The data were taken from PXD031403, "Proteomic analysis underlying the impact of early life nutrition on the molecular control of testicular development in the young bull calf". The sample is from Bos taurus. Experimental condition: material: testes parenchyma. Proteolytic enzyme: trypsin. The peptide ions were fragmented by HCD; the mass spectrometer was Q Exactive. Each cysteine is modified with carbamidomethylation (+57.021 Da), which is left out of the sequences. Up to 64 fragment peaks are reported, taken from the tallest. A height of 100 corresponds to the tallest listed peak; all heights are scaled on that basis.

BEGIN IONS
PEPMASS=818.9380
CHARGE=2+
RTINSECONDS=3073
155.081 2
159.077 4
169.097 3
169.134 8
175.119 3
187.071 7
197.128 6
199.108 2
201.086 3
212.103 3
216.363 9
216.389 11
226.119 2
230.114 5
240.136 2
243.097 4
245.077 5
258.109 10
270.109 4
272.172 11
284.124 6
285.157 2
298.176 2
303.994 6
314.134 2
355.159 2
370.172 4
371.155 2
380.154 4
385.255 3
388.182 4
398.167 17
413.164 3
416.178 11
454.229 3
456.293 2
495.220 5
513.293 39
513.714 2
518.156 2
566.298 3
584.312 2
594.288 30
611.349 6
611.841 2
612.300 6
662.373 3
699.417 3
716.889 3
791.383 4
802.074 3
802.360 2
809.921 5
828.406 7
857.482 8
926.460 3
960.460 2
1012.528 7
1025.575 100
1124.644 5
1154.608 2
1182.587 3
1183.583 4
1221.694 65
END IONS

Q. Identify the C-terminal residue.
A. R, that is, arginine.

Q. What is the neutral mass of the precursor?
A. 1635.861 Da, found by subtracting 1.00728 from the m/z and multiplying the difference by 2.

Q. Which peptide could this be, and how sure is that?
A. GEAGTPVPAGTTAAAIPR, probability 0.99

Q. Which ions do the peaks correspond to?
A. 159.077 [a2]; 169.097 [internal-PA]; 169.134 [internal-PV-CO]; 175.119 [y1]; 187.071 [b2]; 197.128 [internal-PV]; 199.108 [internal-TP]; 201.086 [internal-EA]; 226.119 [internal-PAG]; 230.114 [a3]; 258.109 [b3]; 272.172 [y2]; 298.176 [internal-TPV]; 385.255 [y3]; 388.182 [a5]; 398.167 [b5-H2O]; 416.178 [b5]; 456.293 [y4]; 495.220 [b6-H2O]; 513.293 [y11^2+]; 594.288 [b7-H2O]; 611.349 [y13^2+]; 612.300 [b7]; 699.417 [y7]; 857.482 [y9]; 1025.575 [y11]; 1124.644 [y12]; 1221.694 [y13]

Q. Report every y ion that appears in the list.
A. y1, y2, y3, y4, y7, y9, y11, y12 and y13.